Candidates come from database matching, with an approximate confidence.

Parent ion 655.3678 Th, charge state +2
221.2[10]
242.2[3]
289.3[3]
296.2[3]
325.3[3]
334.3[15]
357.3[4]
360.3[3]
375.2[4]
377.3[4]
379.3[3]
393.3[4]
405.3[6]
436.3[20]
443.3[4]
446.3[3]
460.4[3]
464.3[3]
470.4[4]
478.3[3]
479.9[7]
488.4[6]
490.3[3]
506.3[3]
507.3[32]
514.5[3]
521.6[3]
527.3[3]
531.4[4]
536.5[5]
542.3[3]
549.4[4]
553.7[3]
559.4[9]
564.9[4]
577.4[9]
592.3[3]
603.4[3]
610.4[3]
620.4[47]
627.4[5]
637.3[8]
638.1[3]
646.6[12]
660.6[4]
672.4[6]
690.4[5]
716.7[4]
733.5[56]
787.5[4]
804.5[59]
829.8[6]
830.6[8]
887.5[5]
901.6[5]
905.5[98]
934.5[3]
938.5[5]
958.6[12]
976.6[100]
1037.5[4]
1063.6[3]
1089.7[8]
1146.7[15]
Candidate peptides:
1) YGIATAILAGFGR - firm
Calculated monoisotopic mass: 1308.7190 Da; Share of listed intensity explained: 80%; Backbone bonds with an ion: 10 of 12; Neutral mass: 1308.721 Da
Fragment annotation: 221.2 b2, 334.3 b3, 377.3 a4, 379.3 y3, 405.3 b4, 436.3 y4, 478.3 a5, 488.4 b5-H2O, 490.3 y5-NH3, 506.3 b5, 507.3 y5, 549.4 a6, 559.4 b6-H2O, 577.4 b6, 603.4 y6-NH3, 620.4 y6, 646.6 precursor-H2O^2, 672.4 b7-H2O, 690.4 b7, 733.5 y7, 787.5 y8-NH3, 804.5 y8, 887.5 y9-H2O, 905.5 y9, 958.6 y10-H2O, 976.6 y10, 1089.7 y11, 1146.7 y12

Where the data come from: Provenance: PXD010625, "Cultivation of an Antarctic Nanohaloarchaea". The sample: run type: fraction series; organism: Candidatus Nanohaloarchaeum antarcticus with Halorubrum lacusprofundi (enrichment co-culture); material: cells (whole cell protein extract); extract: SDS-PAGE gel slice, in-gel trypsin digest; fraction: gel slice 52-95 kDa. Proteolytic enzyme: trypsin. The instrument used was Orbitrap Fusion Lumos. Expect fragment mass errors of up to 0.5 m/z.